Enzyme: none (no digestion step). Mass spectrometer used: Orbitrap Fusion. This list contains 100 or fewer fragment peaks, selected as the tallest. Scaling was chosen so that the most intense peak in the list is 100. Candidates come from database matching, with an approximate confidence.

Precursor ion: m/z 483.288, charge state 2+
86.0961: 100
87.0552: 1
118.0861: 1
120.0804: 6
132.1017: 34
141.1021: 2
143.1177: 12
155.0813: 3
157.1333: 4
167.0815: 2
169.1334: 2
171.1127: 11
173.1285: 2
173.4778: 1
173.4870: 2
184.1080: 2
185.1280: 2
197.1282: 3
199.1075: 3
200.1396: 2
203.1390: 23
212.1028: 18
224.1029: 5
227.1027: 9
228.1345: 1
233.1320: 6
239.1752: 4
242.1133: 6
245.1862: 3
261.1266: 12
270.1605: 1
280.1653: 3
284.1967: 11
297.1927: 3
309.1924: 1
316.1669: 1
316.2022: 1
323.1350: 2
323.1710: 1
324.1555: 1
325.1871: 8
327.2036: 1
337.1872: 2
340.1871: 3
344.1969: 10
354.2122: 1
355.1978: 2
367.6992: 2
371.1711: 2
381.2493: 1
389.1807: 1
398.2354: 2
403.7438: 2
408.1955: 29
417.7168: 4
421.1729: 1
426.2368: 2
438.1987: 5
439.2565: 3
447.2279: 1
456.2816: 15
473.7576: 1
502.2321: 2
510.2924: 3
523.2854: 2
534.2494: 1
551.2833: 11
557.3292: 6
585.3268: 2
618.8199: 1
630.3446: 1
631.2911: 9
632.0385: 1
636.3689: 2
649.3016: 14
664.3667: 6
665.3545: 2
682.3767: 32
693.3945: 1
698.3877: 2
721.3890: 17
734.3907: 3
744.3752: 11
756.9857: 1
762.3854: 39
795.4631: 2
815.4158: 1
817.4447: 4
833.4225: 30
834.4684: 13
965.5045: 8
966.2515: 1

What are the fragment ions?
y1 = 132.10, y2 = 245.19, y4 = 456.28, y5 = 585.33, y6 = 682.38, y7 = 795.46, b2 = 171.11, b3 = 284.20, b4 = 381.25, b5 = 510.29, b7 = 721.39, b8 = 834.47, y4-NH3 = 439.26, y6-H2O = 664.37, y6-NH3 = 665.35, b8-NH3 = 817.44, a2 = 143.12, a7 = 693.39, PN-CO internal = 184.11, PE-CO internal = 199.11, NI-CO internal = 200.14, PN internal = 212.10, PE internal = 227.10, NI internal = 228.13, PEP internal = 324.16, PNI internal = 325.19, LPE internal = 340.19, PEPN internal = 438.20, PEPNI internal = 551.28, immonium L/I = 86.10, immonium N = 87.06

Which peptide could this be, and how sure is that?
GLLPEPNIL (0.99)

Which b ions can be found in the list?
b2, b3, b4, b5, b7 and b8.

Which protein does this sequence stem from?
Ribonucleoprotein PTB-binding 1 (RAVER1, Q8IY67), residues 323 to 331.

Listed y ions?
y1, y2, y4, y5, y6 and y7.

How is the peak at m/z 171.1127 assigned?
m/z 171.1127: b2, the first 2 residues (GL), charge 1+.